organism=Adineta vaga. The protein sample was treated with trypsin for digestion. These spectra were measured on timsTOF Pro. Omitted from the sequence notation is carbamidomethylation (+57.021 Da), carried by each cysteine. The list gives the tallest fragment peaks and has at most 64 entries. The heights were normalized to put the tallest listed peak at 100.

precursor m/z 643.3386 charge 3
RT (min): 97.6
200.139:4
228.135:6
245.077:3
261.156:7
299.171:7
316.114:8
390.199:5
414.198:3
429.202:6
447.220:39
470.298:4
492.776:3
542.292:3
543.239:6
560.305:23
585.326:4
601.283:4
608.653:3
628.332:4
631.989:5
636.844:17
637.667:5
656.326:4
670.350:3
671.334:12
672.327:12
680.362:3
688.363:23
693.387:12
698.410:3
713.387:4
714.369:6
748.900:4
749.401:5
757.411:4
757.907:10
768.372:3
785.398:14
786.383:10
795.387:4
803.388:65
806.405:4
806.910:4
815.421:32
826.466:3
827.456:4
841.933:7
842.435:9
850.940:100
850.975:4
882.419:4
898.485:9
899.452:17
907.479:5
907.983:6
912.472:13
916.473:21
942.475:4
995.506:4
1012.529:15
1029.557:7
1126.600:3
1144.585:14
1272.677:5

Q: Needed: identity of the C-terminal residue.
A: K, that is, lysine.

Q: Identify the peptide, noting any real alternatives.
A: NLADEIKDLIDQLGEGGK, probability 0.99

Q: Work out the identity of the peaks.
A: 200.14 a2; 228.14 b2; 245.08 int(DE); 261.16 y3; 299.17 b3; 316.11 int(ADE); 390.20 y4; 414.20 b4; 429.20 int(LADE); 447.22 y5; 470.30 int(IKDL); 542.29 y6-H2O; 543.24 b5; 560.31 y6; 628.33 y12-NH3(2+); 636.84 y12(2+); 637.67 parent-NH3(3+); 656.33 b6; 670.35 y7-H2O; 671.33 y7-NH3; 688.36 y7; 693.39 y13(2+); 748.90 y14-H2O(2+); 749.40 y14-NH3(2+); 757.91 y14(2+); 803.39 y8; 806.91 y15-NH3(2+); 815.42 y15(2+); 841.93 y16-H2O(2+); 842.44 y16-H2O(2+) 13C; 850.94 y16(2+); 882.42 b8-NH3; 898.49 y17-H2O(2+); 899.45 b8; 907.48 y17(2+); 907.98 y17(2+) 13C; 916.47 y9; 995.51 b9-NH3; 1012.53 b9; 1029.56 y10; 1144.59 y11; 1272.68 y12